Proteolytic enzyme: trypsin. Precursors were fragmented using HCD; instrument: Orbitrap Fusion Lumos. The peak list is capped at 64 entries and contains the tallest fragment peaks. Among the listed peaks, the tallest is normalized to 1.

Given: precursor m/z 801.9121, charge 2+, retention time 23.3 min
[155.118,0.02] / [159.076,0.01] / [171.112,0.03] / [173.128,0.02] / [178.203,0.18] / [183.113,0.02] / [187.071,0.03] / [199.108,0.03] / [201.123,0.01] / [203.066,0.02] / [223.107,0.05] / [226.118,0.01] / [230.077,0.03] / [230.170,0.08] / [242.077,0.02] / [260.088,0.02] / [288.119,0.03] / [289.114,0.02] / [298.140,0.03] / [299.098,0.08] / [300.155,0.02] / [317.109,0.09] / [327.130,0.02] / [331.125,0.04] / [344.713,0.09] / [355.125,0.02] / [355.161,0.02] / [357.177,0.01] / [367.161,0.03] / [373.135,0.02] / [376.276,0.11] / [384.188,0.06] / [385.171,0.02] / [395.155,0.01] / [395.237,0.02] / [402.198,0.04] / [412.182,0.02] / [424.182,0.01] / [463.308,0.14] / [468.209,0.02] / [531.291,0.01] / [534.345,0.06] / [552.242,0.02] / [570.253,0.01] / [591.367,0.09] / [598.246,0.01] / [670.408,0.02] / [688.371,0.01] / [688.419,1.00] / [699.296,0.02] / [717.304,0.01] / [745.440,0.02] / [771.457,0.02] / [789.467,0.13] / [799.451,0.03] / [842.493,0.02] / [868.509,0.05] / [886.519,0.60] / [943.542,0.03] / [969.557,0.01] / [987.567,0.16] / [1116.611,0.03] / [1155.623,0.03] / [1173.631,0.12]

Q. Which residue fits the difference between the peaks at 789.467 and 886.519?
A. They sit 97.052 apart, and that matches proline (P) (residue mass 97.053).

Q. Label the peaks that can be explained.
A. y1 (376.276); y2 (463.308); y3 (534.345); y4 (591.367); y5 (688.419); y6 (789.467); y7 (886.519); y8 (987.567); y9 (1116.611); y10 (1173.631); b3 (230.077); b4 (317.109); b8 (717.304); y5-H2O (670.408); y6-H2O (771.457); y7-H2O (868.509); y8-H2O (969.557); y10-H2O (1155.623); b4-H2O (299.098); b5-H2O (412.182); b7-H2O (598.246); b8-H2O (699.296); a4 (289.114); internal AS (159.076); internal IG (171.112); internal SI-CO (173.128); internal SI-H2O (183.113); internal GE (187.071); internal TP (199.108); internal SI (201.123); internal DS (203.066); internal PGA (226.118); internal GDS-H2O (242.077); internal GDS (260.088); internal GET (288.119); internal IGE (300.155); internal GETP (385.171); tag ion (230.170)

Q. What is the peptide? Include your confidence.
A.
* GGDSIGETPTPGASK[+229.1629]	0.99